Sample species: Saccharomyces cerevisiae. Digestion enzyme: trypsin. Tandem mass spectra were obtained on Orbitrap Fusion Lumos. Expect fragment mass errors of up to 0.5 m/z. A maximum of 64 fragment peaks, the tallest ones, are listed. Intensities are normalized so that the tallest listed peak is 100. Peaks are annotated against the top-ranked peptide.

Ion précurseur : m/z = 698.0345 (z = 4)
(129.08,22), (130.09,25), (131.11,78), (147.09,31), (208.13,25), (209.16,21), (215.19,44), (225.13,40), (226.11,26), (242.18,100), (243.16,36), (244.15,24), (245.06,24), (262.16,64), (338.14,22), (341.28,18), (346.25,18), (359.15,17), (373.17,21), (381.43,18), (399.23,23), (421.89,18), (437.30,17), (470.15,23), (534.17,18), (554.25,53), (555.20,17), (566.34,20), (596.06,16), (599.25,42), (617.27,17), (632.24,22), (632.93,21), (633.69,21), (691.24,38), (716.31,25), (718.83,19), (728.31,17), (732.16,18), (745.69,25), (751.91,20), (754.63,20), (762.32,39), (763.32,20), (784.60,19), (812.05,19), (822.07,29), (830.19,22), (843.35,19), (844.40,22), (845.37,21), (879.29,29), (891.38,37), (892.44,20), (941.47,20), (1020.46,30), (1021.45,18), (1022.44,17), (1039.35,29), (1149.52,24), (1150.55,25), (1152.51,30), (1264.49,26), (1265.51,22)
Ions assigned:
129.08: y1-H2O
130.09: y1-NH3
147.09: y1
225.13: b2-NH3
242.18: b2
262.16: y2
341.28: b3
346.25: y5²⁺
373.17: y3-H2O or b6²⁺
437.30: b7²⁺
554.25: y4
555.20: y4 iso1
632.93: y10²⁺ or b10-H2O²⁺
691.24: y5
716.31: a6
728.31: y17³⁺
762.32: y6
812.05: b13-H2O²⁺
891.38: y7
892.44: y7 iso1
1020.46: y8
1021.45: y8 iso1
1149.52: y9
Call: LQVVS[+79.9663]HET[+79.9663]DINEDEEEAHYEDK [high]
Modifications: phosphorylation on S5 and phosphorylation on T8
Formula: C110H167N29O52P2
Share of listed intensity explained: 41%
Cleavages seen: 12 of 21
Protein: Lysine-specific permease (LYP1, P32487)
Protein's organism: Saccharomyces cerevisiae
Stretches of unproven order: L1-Q2, V4-S5, H6-E7, T8-D13, Y19-E20